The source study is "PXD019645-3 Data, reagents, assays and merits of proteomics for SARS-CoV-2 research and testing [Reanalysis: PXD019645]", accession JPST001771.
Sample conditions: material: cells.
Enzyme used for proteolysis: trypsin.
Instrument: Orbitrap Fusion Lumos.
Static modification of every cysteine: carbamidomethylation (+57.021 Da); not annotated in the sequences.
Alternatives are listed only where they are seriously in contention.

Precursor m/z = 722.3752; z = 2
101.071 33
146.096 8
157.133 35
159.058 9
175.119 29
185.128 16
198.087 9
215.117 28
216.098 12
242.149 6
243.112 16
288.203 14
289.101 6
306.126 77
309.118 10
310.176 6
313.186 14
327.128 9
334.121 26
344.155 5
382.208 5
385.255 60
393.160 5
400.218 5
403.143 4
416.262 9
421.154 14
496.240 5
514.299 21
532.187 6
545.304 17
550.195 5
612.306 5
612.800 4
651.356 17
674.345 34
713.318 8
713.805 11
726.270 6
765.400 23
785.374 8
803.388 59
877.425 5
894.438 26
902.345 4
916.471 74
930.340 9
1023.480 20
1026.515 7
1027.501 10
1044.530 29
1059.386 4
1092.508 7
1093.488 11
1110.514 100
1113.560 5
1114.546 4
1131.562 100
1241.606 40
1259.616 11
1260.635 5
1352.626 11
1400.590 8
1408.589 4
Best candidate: ALQSQLEEEQLR
P(correct): 0.99
Mods: none; Precursor error: -0.5 ppm; Intensity explained: 49%; Bond coverage: 10 of 11; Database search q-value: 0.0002; Measured neutral mass: 1442.736 Da; Order not fixed by the main ion series: A1-L2
Fragment matches: Imm-Q = 101.071, a2 = 157.133, y1 = 175.119, b2 = 185.128, int(QS-H2O) = 198.087, int(QS) = 216.098, int(LQ) = 242.149, y2 = 288.203, b3 = 313.186, int(QSQ) = 344.155, b4-H2O = 382.208, b4 = 400.218, y3 = 416.262, y4 = 545.304, y5 = 674.345, y6-H2O = 785.374, y6 = 803.388, y7 = 916.471, y8-H2O = 1026.515, y8-NH3 = 1027.501, y8 = 1044.530, y9-H2O = 1113.560, y9 = 1131.562, y10-H2O = 1241.606, y10 = 1259.616